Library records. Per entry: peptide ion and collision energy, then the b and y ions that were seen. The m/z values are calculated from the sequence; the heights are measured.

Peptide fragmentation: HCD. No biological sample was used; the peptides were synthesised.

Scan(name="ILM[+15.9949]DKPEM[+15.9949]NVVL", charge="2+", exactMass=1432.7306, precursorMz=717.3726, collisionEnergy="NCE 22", ions={227.175: (5, "b2"), 231.170: (17, "y2"), 374.211: (4, "b3"), 552.757: (24, "b9++"), 602.291: (100, "b10++"), 604.289: (2, "y10++"), 617.333: (5, "b5"), 651.825: (53, "b11++"), 660.831: (2, "y11++"), 817.412: (3, "y7"), 990.463: (2, "b8"), 1060.534: (3, "y9"), 1104.506: (3, "b9"), 1203.575: (18, "b10"), 1207.570: (4, "y10")})

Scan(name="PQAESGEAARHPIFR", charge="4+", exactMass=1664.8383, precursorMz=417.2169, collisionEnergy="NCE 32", ions={175.119: (33, "y1"), 226.119: (44, "b2"), 266.666: (95, "y4++"), 297.156: (18, "b3"), 322.187: (51, "y2"), 323.191: (10, "y8+++"), 335.195: (5, "y5++"), 385.212: (4, "y10+++"), 414.223: (7, "y11+++"), 426.198: (16, "b4"), 435.271: (46, "y3"), 448.764: (22, "y7++"), 480.916: (5, "y13+++"), 484.283: (83, "y8++"), 499.239: (12, "b10++"), 532.324: (50, "y4"), 548.804: (23, "y9++"), 567.768: (9, "b11++"), 570.252: (5, "b6"), 577.315: (54, "y10++"), 620.831: (100, "y11++"), 669.383: (11, "y5"), 685.352: (41, "y12++"), 720.871: (12, "y13++"), 997.470: (6, "b10")})

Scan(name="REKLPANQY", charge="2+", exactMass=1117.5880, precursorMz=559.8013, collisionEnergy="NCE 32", ions={182.081: (10, "y1"), 286.151: (10, "b2"), 310.140: (17, "y2"), 348.214: (67, "b6++"), 405.235: (22, "b7++"), 414.246: (46, "b3"), 469.264: (57, "b8++"), 527.330: (100, "b4"), 592.273: (39, "y5"), 695.420: (86, "b6"), 809.463: (72, "b7")})

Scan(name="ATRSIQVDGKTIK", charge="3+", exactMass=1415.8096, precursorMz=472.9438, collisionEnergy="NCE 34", ions={147.113: (43, "y1"), 173.092: (6, "b2"), 208.616: (3, "b4++"), 260.197: (13, "y2"), 265.158: (9, "b5++"), 329.193: (33, "b3"), 331.198: (17, "y6++"), 361.245: (34, "y3"), 378.722: (2, "b7++"), 380.732: (8, "y7++"), 416.225: (30, "b4"), 489.340: (5, "y4"), 528.793: (1, "b10++"), 529.309: (100, "b5"), 546.361: (65, "y5"), 579.317: (16, "b11++"), 622.870: (6, "y11++"), 635.859: (4, "b12++"), 657.368: (98, "b6"), 661.388: (96, "y6"), 673.394: (11, "y12++"), 756.436: (6, "b7"), 760.456: (52, "y7"), 871.463: (22, "b8"), 888.515: (4, "y8"), 928.485: (4, "b9"), 1056.580: (2, "b10")})

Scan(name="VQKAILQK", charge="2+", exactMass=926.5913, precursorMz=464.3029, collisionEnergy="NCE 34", ions={147.113: (40, "y1"), 228.134: (42, "b2"), 275.171: (24, "y2"), 350.739: (8, "y6++"), 356.229: (4, "b3"), 388.255: (45, "y3"), 414.769: (7, "y7++"), 427.266: (15, "b4"), 501.340: (23, "y4"), 540.350: (10, "b5"), 572.377: (66, "y5"), 653.434: (6, "b6"), 700.472: (100, "y6"), 781.493: (1, "b7"), 828.530: (9, "y7")})

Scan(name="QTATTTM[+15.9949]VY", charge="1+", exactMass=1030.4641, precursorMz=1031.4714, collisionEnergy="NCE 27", ions={230.114: (49, "b2"), 301.151: (22, "b3"), 402.198: (49, "b4"), 428.185: (100, "y3"), 503.246: (30, "b5"), 529.233: (77, "y4"), 604.294: (42, "b6"), 630.280: (45, "y5"), 731.328: (55, "y6"), 751.329: (77, "b7"), 850.398: (91, "b8")})

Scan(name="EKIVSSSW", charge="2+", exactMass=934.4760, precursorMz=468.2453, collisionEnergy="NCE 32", ions={205.097: (100, "y1"), 258.145: (14, "b2"), 292.129: (59, "y2"), 371.229: (24, "b3"), 379.161: (12, "y3"), 466.193: (7, "y4"), 470.297: (11, "b4"), 731.393: (6, "b7")})

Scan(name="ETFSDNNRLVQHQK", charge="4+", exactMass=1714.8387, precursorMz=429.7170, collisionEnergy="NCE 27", ions={147.113: (5, "y1"), 231.098: (3, "b2"), 275.171: (7, "y2"), 379.548: (9, "y9+++"), 412.230: (14, "y3"), 417.890: (26, "y10+++"), 446.901: (82, "y11+++"), 454.775: (3, "y7++"), 495.923: (21, "y12+++"), 511.796: (11, "y8++"), 540.289: (14, "y4"), 568.818: (60, "y9++"), 626.331: (67, "y10++"), 639.357: (7, "y5"), 669.847: (100, "y11++"), 743.381: (2, "y12++"), 752.441: (2, "y6")})

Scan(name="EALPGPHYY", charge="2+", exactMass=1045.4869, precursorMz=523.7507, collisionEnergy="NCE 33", ions={182.081: (11, "y1"), 201.087: (59, "b2"), 314.171: (3, "b3"), 345.145: (8, "y2"), 367.169: (66, "y6++"), 482.203: (10, "y3"), 579.256: (17, "y4"), 636.278: (21, "y5"), 733.330: (100, "y6"), 846.414: (5, "y7")})

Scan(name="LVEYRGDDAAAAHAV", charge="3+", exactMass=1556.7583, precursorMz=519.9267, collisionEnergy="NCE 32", ions={118.086: (2, "y1"), 189.123: (4, "y2"), 213.160: (31, "b2"), 270.150: (2, "y6++"), 326.182: (32, "y3"), 342.202: (2, "b3"), 397.219: (10, "y4"), 468.257: (11, "y5"), 527.257: (2, "y11++"), 539.294: (8, "y6"), 608.789: (25, "y12++"), 610.331: (6, "y7"), 673.310: (100, "y13++"), 722.844: (33, "y14++"), 725.358: (2, "y8"), 897.406: (2, "y10"), 948.442: (5, "b8"), 1019.479: (3, "b9")})

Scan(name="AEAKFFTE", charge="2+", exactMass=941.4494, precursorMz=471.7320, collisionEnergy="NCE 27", ions={148.060: (48, "y1"), 201.087: (62, "b2"), 249.108: (31, "y2"), 272.124: (5, "b3"), 398.205: (3, "b7++"), 400.219: (4, "b4"), 543.245: (6, "y4"), 547.287: (7, "b5"), 671.340: (17, "y5"), 694.356: (23, "b6"), 742.377: (100, "y6"), 795.404: (22, "b7"), 871.420: (11, "y7")})

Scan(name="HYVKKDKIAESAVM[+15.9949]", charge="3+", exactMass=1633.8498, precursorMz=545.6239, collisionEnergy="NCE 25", ions={166.053: (62, "y1"), 265.122: (13, "y2"), 301.130: (6, "b2"), 423.191: (1, "y4"), 506.801: (1, "b8++"), 542.319: (2, "b9++"), 606.840: (4, "b10++"), 650.356: (5, "b11++"), 667.871: (1, "y12++"), 685.875: (34, "b12++"), 735.409: (100, "b13++"), 749.403: (1, "y13++")})

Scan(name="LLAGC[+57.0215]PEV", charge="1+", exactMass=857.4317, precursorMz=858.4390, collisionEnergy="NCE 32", ions={227.175: (22, "b2"), 247.129: (5, "y2"), 298.213: (11, "b3"), 344.182: (100, "y3"), 355.234: (7, "b4"), 504.212: (13, "y4"), 515.265: (7, "b5"), 632.271: (2, "y6"), 741.360: (1, "b7")})